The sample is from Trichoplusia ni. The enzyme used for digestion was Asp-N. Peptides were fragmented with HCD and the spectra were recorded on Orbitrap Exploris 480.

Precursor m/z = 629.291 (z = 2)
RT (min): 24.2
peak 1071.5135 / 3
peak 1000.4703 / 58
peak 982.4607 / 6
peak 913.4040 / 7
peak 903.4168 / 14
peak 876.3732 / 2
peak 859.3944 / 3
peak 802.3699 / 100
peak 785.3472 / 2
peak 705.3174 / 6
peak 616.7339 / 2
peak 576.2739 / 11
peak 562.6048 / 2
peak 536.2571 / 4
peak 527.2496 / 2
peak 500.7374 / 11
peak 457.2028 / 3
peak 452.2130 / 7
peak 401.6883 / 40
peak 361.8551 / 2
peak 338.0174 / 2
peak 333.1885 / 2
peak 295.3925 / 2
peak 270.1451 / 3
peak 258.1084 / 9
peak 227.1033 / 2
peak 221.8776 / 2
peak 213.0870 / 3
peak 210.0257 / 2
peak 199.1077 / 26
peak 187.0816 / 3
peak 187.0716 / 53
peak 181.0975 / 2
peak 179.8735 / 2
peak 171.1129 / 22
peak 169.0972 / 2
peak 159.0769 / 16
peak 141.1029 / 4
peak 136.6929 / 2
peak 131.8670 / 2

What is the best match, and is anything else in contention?
DAAPTPENERSA (confidence 0.99)

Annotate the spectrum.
{"y7": 802.3699, "y9": 1000.4703, "b2": 187.0716, "y7++": 401.6883, "int. PT": 199.1077, "int. PT-CO": 171.1129, "a2": 159.0769, "y8": 903.4168, "y5": 576.2739, "y9++": 500.7374, "b3": 258.1084, "y8++": 452.2130, "y9-H2O": 982.4607, "y6": 705.3174, "int. AP-CO": 141.1029, "y10++": 536.2571, "int. APT": 270.1451, "y10": 1071.5135, "int. PE": 227.1033, "int. PT-H2O": 181.0975, "int. AP": 169.0972, "y3": 333.1885, "y7-NH3": 785.3472, "y10-H2O++": 527.2496}

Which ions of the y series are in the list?
y3, y5, y6, y7, y8, y9 and y10.

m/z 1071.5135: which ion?
The peak at m/z 1071.5135 is the ion y10, which here means the last 10 residues (APTPENERSA), charge 1+.